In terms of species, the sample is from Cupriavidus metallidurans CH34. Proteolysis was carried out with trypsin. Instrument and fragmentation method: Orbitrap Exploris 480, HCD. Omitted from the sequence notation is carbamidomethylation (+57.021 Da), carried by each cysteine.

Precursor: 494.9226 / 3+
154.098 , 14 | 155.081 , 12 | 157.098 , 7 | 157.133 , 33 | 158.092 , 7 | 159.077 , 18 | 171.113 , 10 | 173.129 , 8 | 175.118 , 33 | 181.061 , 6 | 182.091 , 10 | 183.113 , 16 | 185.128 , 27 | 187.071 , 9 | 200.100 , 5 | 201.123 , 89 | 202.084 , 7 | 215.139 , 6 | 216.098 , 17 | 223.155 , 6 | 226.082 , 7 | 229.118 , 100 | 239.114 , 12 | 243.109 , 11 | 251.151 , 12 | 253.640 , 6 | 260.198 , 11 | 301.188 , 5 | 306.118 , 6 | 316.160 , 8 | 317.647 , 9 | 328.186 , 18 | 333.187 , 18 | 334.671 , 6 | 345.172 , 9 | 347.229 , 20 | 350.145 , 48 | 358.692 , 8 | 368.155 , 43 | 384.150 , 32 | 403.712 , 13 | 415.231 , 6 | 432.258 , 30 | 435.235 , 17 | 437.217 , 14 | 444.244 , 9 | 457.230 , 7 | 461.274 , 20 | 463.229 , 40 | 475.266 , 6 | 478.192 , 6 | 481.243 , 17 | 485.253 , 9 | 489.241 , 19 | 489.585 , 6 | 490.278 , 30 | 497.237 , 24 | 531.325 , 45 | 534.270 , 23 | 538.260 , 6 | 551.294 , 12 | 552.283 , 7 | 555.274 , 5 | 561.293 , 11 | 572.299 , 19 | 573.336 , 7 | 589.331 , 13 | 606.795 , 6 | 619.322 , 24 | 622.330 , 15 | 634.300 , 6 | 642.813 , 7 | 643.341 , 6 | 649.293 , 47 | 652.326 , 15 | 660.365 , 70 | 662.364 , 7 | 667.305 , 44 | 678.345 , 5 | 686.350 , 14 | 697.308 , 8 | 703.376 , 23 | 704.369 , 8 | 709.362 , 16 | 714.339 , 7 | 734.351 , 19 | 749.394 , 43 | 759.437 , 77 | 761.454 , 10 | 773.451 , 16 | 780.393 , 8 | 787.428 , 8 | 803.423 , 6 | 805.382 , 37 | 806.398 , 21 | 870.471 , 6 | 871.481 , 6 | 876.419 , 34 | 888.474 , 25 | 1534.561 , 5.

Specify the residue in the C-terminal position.
Lysine (K).

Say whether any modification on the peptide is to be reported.
No modifications to list.

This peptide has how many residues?
It has 13 residues.

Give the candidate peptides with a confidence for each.
* ETHIADLNQNSLK (near certain)

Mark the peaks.
y2 at 260.198; y3 at 347.229; b3-H2O at 350.145; b3 at 368.155; internal-HIAD at 437.217; y4-NH3 at 444.244; y4 at 461.274; b4-H2O at 463.229; b4 at 481.243; b5-H2O at 534.270; b5 at 552.283; y5-NH3 at 572.299; y5 at 589.331; b6-H2O at 649.293; b6 at 667.305; y6-NH3 at 686.350; y6 at 703.376; b7 at 780.393; b8-H2O at 876.419